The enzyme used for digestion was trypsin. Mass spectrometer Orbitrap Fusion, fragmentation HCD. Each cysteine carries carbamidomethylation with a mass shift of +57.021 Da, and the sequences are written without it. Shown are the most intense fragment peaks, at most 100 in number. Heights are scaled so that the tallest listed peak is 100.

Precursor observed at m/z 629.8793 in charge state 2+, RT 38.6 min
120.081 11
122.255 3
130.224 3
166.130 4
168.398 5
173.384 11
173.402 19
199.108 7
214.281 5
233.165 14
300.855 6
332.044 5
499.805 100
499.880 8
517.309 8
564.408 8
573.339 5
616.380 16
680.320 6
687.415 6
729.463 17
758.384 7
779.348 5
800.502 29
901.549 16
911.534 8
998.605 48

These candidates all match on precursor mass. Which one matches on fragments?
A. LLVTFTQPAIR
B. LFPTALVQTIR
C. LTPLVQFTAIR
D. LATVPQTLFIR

Best fit: B
Counting the matched b and y ions gives 1 for A, 8 for B, 1 for C and 1 for D.

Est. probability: 99%
Assigned peaks:
499.805,y9^2+
998.605,y9
800.502,y7
729.463,y6
616.380,y5
901.549,y8
233.165,a2
120.081,F immonium
517.309,y4
199.108,int PT
573.339,y10^2+